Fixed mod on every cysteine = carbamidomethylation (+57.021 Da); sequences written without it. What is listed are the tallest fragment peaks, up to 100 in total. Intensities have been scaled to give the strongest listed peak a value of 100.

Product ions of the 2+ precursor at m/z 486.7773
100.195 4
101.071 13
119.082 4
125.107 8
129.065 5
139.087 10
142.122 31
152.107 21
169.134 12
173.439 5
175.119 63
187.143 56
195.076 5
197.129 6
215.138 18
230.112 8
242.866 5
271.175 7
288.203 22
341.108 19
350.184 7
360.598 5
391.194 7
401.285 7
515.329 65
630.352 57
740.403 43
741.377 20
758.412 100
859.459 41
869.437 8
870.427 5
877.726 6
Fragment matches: 175.119 -> y1, 288.203 -> y2, 401.285 -> y3, 515.329 -> y4, 630.352 -> y5, 758.412 -> y6, 859.459 -> y7, 215.138 -> b2, 271.175 -> y2-NH3, 740.403 -> y6-H2O, 197.129 -> b2-H2O, 187.143 -> a2, 230.112 -> int(TQ), 101.071 -> immonium Q
First choice: LTQDNLIR
Certainty: 0.99
Mods: none; Chemical formula: C41H73N13O14; Backbone bonds with an ion: 7 of 7; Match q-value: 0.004; From protein: Gvp36 protein (DASC09_048980, A0AAV5QTW2); Residues: 182-189

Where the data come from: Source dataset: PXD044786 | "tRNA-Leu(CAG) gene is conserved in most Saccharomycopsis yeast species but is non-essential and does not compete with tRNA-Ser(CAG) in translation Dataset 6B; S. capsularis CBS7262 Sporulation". The sample was obtained from Saccharomycopsis capsularis. The study asks whether the tRNA-Leu(CAG) gene retained in Saccharomycopsis yeasts is used in translation, which would give Leu at CUG codons instead of the usual Ser. This dataset holds proteomes of sporulating Saccharomycopsis capsularis strain CBS7262 cells, analysed as fractionated peptides or whole cell lysate, to check the amino acid decoded at CUG sites. The sample: strain: CBS7262; material: cells; treatment: sporulation conditions; medium: YM agar; time: 24 days at 25°C. The proteins had been digested by trypsin. Note that the instrument was Q Exactive. Charge deconvolution was applied to those fragments whose charge was readable.